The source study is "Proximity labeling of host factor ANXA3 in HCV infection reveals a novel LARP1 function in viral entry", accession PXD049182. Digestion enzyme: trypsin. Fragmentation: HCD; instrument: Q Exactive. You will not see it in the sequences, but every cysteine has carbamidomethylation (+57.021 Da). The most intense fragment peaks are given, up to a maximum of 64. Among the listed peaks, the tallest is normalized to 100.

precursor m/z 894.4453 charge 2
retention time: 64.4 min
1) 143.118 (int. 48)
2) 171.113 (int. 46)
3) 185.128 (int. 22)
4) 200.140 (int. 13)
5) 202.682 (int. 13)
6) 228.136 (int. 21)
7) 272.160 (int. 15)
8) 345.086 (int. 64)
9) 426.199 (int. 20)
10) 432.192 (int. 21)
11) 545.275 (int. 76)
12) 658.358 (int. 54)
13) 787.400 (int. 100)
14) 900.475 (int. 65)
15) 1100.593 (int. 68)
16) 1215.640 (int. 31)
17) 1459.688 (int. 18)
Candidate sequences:
1. GLGTDEDSLIEIICSR[Label:13C(6)15N(4)], 99%
Precursor mass error: +6.4 ppm
Neutral mass: 1786.876 Da
Residues whose order the peaks leave open: G1-L2, D5-E6, S8-L9
Fragment ions: 185.128: y1 +R[Label:13C(6)15N(4)], 272.160: y2 +S, 432.192: y3 +C, 545.275: y4 +I, 658.358: y5 +I, 787.400: y6 +E, 900.475: y7 +I, 1100.593: y9 +SL, 1215.640: y10 +D, 1459.688: y12 +DE, 171.113: b2 +GL, 228.136: b3 +G, 426.199: b5-H2O, 143.118: a2, 200.140: a3